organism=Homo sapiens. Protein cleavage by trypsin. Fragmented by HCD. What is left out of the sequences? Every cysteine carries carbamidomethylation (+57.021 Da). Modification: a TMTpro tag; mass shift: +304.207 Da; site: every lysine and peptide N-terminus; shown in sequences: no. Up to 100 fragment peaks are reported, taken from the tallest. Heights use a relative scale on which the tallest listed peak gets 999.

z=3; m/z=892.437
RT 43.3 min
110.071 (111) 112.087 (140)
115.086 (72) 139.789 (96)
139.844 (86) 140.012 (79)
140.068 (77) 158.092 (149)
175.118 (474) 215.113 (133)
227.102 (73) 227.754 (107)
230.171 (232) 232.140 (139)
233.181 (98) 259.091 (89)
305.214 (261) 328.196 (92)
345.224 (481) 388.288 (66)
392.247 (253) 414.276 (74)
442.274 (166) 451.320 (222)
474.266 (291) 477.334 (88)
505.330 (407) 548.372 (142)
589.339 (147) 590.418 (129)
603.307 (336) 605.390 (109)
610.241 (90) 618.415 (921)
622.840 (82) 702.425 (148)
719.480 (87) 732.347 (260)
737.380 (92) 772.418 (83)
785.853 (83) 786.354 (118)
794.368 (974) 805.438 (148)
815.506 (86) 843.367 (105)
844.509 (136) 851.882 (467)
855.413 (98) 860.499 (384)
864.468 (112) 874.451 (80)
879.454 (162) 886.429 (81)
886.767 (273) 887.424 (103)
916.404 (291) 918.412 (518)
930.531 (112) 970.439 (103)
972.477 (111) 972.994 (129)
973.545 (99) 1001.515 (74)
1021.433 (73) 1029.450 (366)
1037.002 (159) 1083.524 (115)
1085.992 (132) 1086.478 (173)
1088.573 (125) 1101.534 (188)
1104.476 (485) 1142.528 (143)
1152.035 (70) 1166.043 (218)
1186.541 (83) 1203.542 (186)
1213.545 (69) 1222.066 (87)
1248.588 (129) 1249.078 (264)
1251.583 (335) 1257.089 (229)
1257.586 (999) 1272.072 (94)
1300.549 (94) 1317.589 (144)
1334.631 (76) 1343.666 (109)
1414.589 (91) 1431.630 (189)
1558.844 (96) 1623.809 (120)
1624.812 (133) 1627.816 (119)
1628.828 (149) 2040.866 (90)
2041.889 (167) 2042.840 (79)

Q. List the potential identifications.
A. SLLPEEDRNNVGEGEEEELGR, almost certain

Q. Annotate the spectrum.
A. 112.09 -> immonium R-NH3, 158.09 -> y1-NH3, 175.12 -> y1, 215.11 -> y2-NH3, 227.10 -> PE internal, 232.14 -> y2, 259.09 -> EE internal, 305.21 -> tag ion, 328.20 -> y3-NH3, 345.22 -> y3, 392.25 -> b1, 474.27 -> y4, 477.33 -> a2, 505.33 -> b2, 590.42 -> a3, 603.31 -> y5, 618.42 -> b3, 622.84 -> b8^2, 732.35 -> y6, 785.85 -> y14-NH3^2, 786.35 -> y14-NH3^2 iso1, 794.37 -> y14^2, 843.37 -> y15-NH3^2, 844.51 -> b5, 851.88 -> y15^2, 879.45 -> b13^2, 886.43 -> p-H2O^3, 886.77 -> p-NH3^3, 916.40 -> y16^2, 918.41 -> y8, 972.48 -> b15^2, 973.55 -> b6, 1029.45 -> y18^2, 1037.00 -> b16^2, 1085.99 -> y19^2, 1086.48 -> y10-H2O, 1088.57 -> b7, 1101.53 -> b17^2, 1104.48 -> y10, 1142.53 -> y20^2, 1166.04 -> b18^2, 1203.54 -> y11, 1300.55 -> y12-NH3, 1317.59 -> y12, 1414.59 -> y13-NH3, 1431.63 -> y13, 2040.87 -> y18-NH3
Apparently also in the isolation window: HFILDECDK (2+, m/z 892.98): 451.32 -> y1, 589.34 -> b2, 702.43 -> b3, 815.51 -> b4, 855.41 -> y4, 930.53 -> b5, 970.44 -> y5, 1083.52 -> y6, 1334.63 -> b8